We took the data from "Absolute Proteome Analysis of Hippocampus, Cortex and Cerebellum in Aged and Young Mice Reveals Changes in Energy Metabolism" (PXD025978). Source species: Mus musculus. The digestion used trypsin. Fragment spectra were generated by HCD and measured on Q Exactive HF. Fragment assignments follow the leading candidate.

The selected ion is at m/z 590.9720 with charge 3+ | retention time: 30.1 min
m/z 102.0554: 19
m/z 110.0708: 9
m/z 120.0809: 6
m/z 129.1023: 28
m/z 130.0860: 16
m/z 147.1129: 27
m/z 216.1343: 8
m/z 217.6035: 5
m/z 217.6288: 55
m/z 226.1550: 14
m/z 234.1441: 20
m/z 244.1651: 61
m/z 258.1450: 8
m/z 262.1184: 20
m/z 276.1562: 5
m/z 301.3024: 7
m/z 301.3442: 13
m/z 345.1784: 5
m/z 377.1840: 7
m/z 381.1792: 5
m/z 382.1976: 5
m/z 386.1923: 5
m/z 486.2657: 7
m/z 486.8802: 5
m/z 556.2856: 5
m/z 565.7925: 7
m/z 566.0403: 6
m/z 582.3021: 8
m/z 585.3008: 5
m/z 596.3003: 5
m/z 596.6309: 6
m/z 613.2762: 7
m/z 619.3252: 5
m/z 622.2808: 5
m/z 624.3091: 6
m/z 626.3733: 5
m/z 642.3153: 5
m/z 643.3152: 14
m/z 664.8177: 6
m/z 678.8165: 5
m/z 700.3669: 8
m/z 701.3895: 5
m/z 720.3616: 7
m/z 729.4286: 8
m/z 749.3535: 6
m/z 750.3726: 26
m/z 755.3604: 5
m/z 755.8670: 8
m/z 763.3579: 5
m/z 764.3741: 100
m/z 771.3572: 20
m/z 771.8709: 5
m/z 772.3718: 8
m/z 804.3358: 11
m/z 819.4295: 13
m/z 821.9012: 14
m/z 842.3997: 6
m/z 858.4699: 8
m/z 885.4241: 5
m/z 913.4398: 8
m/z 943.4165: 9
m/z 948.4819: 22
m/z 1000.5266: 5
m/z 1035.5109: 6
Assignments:
147.1129 y1 +K
244.1651 y2 +P
729.4286 y6
858.4699 y7 +E
1000.5266 y9 +AA
642.3153 b6
771.3572 b7 +E
386.1923 b7++
842.3997 b8 +A
913.4398 b9 +A
643.3152 b12++ +ESR
764.3741 b14++ +LE
129.1023 y1-H2O
130.0860 y1-NH3
226.1550 y2-H2O
556.2856 y10-H2O++
624.3091 b6-H2O
377.1840 b7-H2O++
755.3604 b14-H2O++
755.8670 b14-NH3++
585.3008 p-NH3+++
486.2657 int ESRL
102.0554 E immonium
Likeliest peptide: SPRAETEAAESRLEPK (very strong)
Modified residues: none
Share of listed intensity explained: 50%
Bonds covered: 8 of 15
Residues whose order the peaks leave open: S1-T6, S11-R12, L13-E14